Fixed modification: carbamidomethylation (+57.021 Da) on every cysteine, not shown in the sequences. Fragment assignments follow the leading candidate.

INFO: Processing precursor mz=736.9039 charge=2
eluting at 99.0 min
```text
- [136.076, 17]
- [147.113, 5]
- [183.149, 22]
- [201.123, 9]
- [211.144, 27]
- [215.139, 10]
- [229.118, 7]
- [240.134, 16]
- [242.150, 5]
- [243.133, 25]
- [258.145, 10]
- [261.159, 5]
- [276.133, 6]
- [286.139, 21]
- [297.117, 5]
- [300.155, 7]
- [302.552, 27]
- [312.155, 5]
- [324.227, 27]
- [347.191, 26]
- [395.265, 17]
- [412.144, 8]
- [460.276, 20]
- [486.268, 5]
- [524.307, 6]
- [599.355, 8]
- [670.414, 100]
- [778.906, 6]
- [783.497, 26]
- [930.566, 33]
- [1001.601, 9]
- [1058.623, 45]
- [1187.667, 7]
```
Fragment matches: y6 (670.414), y10 (1058.623), y8 (930.566), int(LP) (211.144), int(LPI) (324.227), y3 (347.191), y7 (783.497), int(LE) (243.133), int(LP-CO) (183.149), b3 (286.139), y4 (460.276), int(PIIA) (395.265), int(LE-CO) (215.139), a3 (258.145), y9 (1001.601), int(DL-CO) (201.123), y11 (1187.667), int(LEG) (300.155), int(DL) (229.118), int(PIIAE) (524.307), int(GAF) (276.133), y1 (147.113), int(FL) (261.159)
Assignment: GDLEGAFLPIIAEK (0.99)
Calculated mass: 1471.7922 Da
Mass error: +0.7 ppm
Explained intensity: 82%
Bond coverage: 9 of 13
Protein match: Alanine--tRNA ligase (KK1_034049, A0A151RPK7)
Position in protein: 279-292
Organism: Cajanus cajan

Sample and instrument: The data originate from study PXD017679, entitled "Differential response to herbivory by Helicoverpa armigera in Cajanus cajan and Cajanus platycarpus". Origin (species): Cajanus cajan. Conditions of this sample: material: leaf. Cleavage enzyme: trypsin. Spectra were acquired on Q Exactive HF.